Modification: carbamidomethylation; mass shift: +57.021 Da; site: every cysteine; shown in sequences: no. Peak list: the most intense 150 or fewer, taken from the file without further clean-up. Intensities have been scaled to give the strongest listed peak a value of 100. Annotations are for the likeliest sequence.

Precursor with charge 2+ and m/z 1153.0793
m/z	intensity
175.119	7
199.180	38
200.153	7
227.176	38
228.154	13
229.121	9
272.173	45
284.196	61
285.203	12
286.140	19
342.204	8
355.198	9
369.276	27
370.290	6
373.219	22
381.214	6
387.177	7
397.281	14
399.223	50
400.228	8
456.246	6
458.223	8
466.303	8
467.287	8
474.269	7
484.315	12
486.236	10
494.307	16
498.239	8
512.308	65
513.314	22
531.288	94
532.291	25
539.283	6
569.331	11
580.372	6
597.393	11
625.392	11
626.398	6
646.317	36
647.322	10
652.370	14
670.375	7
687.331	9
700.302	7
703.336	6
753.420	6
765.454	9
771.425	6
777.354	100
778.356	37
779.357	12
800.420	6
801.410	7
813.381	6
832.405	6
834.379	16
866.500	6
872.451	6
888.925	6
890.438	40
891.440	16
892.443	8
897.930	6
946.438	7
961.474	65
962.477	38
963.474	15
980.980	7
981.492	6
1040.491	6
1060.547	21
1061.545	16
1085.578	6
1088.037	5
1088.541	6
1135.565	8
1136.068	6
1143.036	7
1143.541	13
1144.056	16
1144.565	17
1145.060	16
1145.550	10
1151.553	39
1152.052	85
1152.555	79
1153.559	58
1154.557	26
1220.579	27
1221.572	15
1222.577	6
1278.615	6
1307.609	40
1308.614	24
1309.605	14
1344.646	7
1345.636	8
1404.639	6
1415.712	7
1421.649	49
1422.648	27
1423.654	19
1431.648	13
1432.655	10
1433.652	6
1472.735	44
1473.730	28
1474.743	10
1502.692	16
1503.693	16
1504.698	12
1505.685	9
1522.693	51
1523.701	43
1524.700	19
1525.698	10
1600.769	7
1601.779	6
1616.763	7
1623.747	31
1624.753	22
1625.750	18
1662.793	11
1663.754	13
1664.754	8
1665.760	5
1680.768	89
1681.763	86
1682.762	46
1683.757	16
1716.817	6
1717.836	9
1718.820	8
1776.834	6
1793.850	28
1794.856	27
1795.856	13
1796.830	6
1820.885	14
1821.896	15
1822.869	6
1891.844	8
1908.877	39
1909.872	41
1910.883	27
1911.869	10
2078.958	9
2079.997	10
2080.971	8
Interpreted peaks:
* 175.119 = y1+
* 272.173 = y2+
* 373.219 = y3+
* 474.269 = y4+
* 531.288 = y5+
* 646.317 = y6+
* 777.354 = y7+
* 890.438 = y8+
* 961.474 = y9+
* 1060.547 = y10+
* 1220.579 = y11+
* 1307.609 = y12+
* 1421.649 = y13+
* 1522.693 = y14+
* 1623.747 = y15+
* 1680.768 = y16+
* 1793.850 = y17+
* 1908.877 = y18+
* 227.176 = b2+
* 284.196 = b3+
* 397.281 = b4+
* 512.308 = b5+
* 625.392 = b6+
* 1085.578 = b11+
* 1415.712 = b14+
* 1663.754 = y16-NH3+
* 1776.834 = y17-NH3+
* 888.925 = y17-NH3++
* 1891.844 = y18-NH3+
* 946.438 = y18-NH3++
* 765.454 = b8-H2O+
* 866.500 = b9-H2O+
* 199.180 = a2+
* 484.315 = a5+
* 597.393 = a6+
* 286.140 = int. GID
* 342.204 = int. IDL
* 399.223 = int. IGID
* 285.203 = b3+ M+1
* 400.228 = int. IGID M+1
* 513.314 = b5+ M+1
* 532.291 = y5+ M+1
* 626.398 = b6+ M+1
* 647.322 = y6+ M+1
* 778.356 = y7+ M+1
* 779.357 = y7+ M+2
* 891.440 = y8+ M+1
* 892.443 = y8+ M+2
* 962.477 = y9+ M+1
* 963.474 = y9+ M+2
* 1061.545 = y10+ M+1
* 1308.614 = y12+ M+1
* 1422.648 = y13+ M+1
* 1423.654 = y13+ M+2
* 1523.701 = y14+ M+1
* 1524.700 = y14+ M+2
* 1525.698 = y14+ M+3
* 1624.753 = y15+ M+1
* 1625.750 = y15+ M+2
* 1664.754 = y16-NH3+ M+1
* 1665.760 = y16-NH3+ M+2
* 1681.763 = y16+ M+1
* 1682.762 = y16+ M+2
* 1683.757 = y16+ M+3
* 1794.856 = y17+ M+1
* 1795.856 = y17+ M+2
* 1909.872 = y18+ M+1
* 1910.883 = y18+ M+2
Hits:
1. IIGIDLGTTNSCVAIMDGTTPR [99%]
Modifications: only the fixed ones
Molecular formula: C96H165N27O34S2
Calculated monoisotopic mass: 2304.1454 Da
Intensity explained: 64%
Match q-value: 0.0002
From protein: Chaperone protein DnaK (dnaK, P0A6Z0)
Protein positions: 4-25
Organism: Escherichia coli
Observed mass: 2304.144 Da

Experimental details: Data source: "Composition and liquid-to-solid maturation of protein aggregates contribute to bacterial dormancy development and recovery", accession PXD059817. The biological source of the sample is Escherichia coli. Sample details: material: cells; extract: insoluble protein aggregates (detergent-washed pellet). The proteins had been digested by trypsin. Spectra from Q Exactive HF.